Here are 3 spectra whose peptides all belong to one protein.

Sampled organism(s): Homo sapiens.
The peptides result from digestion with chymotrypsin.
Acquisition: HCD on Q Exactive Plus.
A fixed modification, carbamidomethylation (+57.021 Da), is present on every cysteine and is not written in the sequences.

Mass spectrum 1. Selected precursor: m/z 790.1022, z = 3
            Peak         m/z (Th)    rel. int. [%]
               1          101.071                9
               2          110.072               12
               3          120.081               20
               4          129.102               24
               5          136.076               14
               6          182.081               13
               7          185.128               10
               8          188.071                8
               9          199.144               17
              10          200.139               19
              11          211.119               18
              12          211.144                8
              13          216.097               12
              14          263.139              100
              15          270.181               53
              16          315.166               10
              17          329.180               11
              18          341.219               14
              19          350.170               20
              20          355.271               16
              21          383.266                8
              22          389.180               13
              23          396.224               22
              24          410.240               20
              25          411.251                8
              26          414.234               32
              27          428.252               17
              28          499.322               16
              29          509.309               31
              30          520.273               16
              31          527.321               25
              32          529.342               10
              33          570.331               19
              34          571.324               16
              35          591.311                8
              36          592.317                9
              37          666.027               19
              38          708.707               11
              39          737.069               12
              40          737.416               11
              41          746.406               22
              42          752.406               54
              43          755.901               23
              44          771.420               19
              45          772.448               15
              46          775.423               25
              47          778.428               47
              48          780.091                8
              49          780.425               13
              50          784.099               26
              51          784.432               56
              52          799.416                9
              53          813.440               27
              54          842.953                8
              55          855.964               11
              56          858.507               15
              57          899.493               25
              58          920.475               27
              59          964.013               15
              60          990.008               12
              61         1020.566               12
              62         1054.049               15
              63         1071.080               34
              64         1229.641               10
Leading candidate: ARTIEIEGLRGANESLERQIL (confidence 99%)
Peak labels: imm Q 101.071; b2-NH3 211.119; y4 529.342; b10²⁺ 570.331; b5 571.324; b14²⁺ 755.901; y14²⁺ 778.428; parent-H2O³⁺ 784.099; parent-NH3³⁺ 784.432; b15²⁺ 799.416; b7 813.440; y15²⁺ 842.953; b16²⁺ 855.964; y7 858.507; y16²⁺ 899.493; b17²⁺ 920.475; y17²⁺ 964.013; b18-NH3²⁺ 990.008; y18²⁺ 1020.566; b19-NH3²⁺ 1054.049; y19²⁺ 1071.080; y11 1229.641

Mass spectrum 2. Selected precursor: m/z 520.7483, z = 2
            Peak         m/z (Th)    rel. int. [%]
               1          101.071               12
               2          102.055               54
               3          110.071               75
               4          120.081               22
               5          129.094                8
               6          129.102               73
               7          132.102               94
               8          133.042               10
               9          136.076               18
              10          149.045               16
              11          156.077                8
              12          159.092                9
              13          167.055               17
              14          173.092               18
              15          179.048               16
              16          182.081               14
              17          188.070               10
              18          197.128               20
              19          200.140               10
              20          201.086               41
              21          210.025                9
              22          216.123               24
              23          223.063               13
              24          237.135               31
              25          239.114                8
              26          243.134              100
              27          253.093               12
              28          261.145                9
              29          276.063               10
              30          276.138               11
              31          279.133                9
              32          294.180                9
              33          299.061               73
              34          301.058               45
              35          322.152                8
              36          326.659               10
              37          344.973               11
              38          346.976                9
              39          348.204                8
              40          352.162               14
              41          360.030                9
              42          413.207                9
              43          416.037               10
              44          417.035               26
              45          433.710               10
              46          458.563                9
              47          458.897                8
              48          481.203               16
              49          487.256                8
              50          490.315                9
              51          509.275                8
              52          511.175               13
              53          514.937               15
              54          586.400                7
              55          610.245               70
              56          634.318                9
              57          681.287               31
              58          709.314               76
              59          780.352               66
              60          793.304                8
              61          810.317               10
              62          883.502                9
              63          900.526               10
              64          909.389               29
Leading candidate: VHDEEVAEL (confidence 99%)
Peak labels: imm E 102.055; imm H 110.071; y1 132.102; int AE-CO 173.092; int AE 201.086; b2 237.135; y2-H2O 243.134; int HD 253.093; y2 261.145; b3 352.162; b4 481.203; int HDEE 511.175; b5 610.245; b6 709.314; b7 780.352; b8 909.389

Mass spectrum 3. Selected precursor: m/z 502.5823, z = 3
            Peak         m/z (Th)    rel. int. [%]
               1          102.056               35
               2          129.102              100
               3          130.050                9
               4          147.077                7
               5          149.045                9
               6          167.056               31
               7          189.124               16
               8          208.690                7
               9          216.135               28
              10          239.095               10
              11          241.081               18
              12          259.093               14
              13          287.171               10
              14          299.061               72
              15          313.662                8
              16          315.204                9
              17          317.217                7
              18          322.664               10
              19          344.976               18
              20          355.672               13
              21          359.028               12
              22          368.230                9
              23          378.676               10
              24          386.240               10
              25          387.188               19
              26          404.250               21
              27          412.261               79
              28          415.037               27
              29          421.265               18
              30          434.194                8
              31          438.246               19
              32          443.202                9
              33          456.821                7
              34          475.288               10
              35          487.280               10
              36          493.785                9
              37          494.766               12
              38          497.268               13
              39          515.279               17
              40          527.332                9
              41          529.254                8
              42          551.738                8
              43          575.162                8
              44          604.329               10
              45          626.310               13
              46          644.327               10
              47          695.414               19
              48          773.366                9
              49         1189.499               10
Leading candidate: KKEEEEEEASKVA (confidence 99%)
Peak labels: imm E 102.056; b2²⁺ 129.102; y2 189.124; int ASK 287.171; b5-H2O²⁺ 313.662; int SKV 315.204; y3 317.217; b5²⁺ 322.664; b3-H2O 368.230; b6-NH3²⁺ 378.676; b3 386.240; b6²⁺ 387.188; y4 404.250; b7-NH3²⁺ 443.202; y5 475.288; b4-H2O 497.268; b4 515.279; b9²⁺ 551.738; y6 604.329; b5-H2O 626.310; b5 644.327; b6 773.366

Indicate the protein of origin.
Alpha-internexin (INA, Q16352).

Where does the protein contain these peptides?
VHDEEVAEL (230-238), ARTIEIEGLRGANESLERQIL (321-341), KKEEEEEEASKVA (447-459).

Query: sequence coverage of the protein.
They account for 43 of the protein's 499 residues (9%).